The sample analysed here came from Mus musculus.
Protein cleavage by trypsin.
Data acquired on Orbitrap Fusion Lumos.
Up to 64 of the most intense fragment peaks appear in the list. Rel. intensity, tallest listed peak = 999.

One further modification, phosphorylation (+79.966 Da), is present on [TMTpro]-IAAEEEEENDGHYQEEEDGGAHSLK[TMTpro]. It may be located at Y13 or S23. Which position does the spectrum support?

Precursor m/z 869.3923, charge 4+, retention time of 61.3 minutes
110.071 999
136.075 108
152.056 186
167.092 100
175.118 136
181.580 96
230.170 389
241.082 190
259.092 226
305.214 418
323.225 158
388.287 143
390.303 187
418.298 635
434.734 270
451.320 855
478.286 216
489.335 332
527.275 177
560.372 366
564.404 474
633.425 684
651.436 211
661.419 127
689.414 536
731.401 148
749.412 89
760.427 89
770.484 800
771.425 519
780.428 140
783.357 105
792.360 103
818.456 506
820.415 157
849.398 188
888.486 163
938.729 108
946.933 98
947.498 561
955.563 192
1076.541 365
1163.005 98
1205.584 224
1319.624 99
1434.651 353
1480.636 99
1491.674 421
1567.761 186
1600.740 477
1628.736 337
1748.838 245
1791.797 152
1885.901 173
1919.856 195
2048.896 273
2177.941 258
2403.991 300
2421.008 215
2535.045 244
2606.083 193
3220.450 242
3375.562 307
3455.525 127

The location is S23: [TMTpro]-IAAEEEEENDGHYQEEEDGGAHS[Phospho]LK[TMTpro]. Placement on S23 fits y4^2 at 434.734, b15 at 2048.896 and b16 at 2177.941; placement on Y13 does not.

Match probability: 0.99
Peak annotations: 110.071 is imm. H; 136.075 is imm. Y; 241.082 is internal EE-18; 259.092 is internal EE; 305.214 is whole tag; 390.303 is a1; 418.298 is b1; 434.734 is y4^2; 451.320 is y1; 478.286 is y7-98^2; 489.335 is b2; 527.275 is y7^2; 560.372 is b3; 564.404 is y2; 633.425 is y3-98; 661.419 is a4; 689.414 is b4; 731.401 is y3; 770.484 is y4-98; 818.456 is b5; 947.498 is b6; 955.563 is y7-98; 1076.541 is b7; 1205.584 is b8; 1319.624 is b9; 1434.651 is b10; 1491.674 is b11; 1600.740 is a12; 1628.736 is b12; 1748.838 is y13-98; 1791.797 is b13; 1885.901 is y14-98; 1919.856 is b14; 2048.896 is b15; 2177.941 is b16; 2403.991 is b18-18